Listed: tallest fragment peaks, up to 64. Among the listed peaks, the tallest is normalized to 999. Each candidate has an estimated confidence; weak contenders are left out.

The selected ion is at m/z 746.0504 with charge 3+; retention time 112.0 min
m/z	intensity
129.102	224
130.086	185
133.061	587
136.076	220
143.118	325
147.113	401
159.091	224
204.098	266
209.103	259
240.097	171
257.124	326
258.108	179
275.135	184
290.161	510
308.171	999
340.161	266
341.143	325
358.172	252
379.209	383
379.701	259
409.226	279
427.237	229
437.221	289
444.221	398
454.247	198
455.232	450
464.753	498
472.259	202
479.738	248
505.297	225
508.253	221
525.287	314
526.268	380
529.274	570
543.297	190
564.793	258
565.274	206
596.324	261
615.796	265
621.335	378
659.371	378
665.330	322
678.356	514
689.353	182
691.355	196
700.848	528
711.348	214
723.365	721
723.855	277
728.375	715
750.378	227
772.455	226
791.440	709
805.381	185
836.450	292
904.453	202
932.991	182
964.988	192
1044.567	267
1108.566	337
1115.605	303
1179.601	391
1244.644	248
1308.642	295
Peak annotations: 308.171 -> b(3); 723.365 -> y(7); 791.440 -> b(8); 529.274 -> b(10)^2; 700.848 -> b(14)^2; 678.356 -> b(7); 290.161 -> b(3)-18; 464.753 -> b(9)^2; 147.113 -> y(1); 1179.601 -> y(12); 379.209 -> b(4); 659.371 -> y(7)-64; 1108.566 -> y(11); 143.118 -> a(2); 665.330 -> b(13)^2; 1115.605 -> y(12)-64; 1308.642 -> y(13); 836.450 -> y(8); 1044.567 -> y(11)-64; 209.103 -> internal HA; 564.793 -> b(11)^2; 1244.644 -> y(13)-64; 772.455 -> y(8)-64; 505.297 -> y(5); 129.102 -> y(1)-18; 565.274 -> b(6); 454.247 -> y(9)^2; 964.988 -> y(19)^2; 130.086 -> y(1)-17; 689.353 -> y(20)^3; 932.991 -> y(19)-64^2; 258.108 -> internal AAD
ID: GLHAADLIHEASNAIAM[+15.9949]GTSIK [0.99]
Modified residues: oxidation on M17 | Chemical formula: C95H158N28O32S | Calculated mass: 2235.1318 Da | Precursor error: -1.1 ppm | Explained intensity: 56% | Backbone bonds with an ion: 14 of 21 | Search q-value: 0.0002 | Protein's organism: Marchantia polymorpha | Observed mass: 2235.129 Da | Specificity: one end was not made by the enzyme

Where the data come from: The sample was taken from Marchantia polymorpha. Proteins were cut into peptides with trypsin. The fragmentation method was HCD, and the measurements were made on Orbitrap Exploris 480.